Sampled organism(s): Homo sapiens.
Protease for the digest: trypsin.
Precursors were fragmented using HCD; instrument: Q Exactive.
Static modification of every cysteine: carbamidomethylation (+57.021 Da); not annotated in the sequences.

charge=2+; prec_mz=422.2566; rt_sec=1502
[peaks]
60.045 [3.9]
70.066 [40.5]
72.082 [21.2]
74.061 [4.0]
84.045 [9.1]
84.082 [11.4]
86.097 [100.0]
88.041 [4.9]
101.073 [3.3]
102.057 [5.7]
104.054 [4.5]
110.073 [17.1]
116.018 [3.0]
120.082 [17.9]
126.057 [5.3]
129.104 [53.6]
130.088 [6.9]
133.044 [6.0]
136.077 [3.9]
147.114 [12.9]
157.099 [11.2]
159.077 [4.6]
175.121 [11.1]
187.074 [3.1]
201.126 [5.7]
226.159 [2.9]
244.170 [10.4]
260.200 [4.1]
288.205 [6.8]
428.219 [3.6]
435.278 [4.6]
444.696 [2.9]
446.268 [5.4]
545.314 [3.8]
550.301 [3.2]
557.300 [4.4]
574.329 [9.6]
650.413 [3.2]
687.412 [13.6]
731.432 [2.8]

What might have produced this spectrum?
1) GVIQDALK 99%

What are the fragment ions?
72.08 = immonium V, 84.05 = immonium Q-NH3, 84.08 = immonium K-NH3, 86.10 = immonium L/I, 88.04 = immonium D, 101.07 = immonium Q, 129.10 = a2, 130.09 = y1-NH3, 147.11 = y1, 157.10 = b2, 159.08 = int. DA-CO, 187.07 = int. DA, 260.20 = y2, 428.22 = int. IQDA, 446.27 = y4, 557.30 = y5-NH3, 574.33 = y5, 687.41 = y6

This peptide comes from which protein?
Kinectin (KTN1, Q86UP2), residues 313 to 320.

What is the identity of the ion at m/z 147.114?
The m/z 147.114 peak is y1, meaning the last residue (K), charge 1+.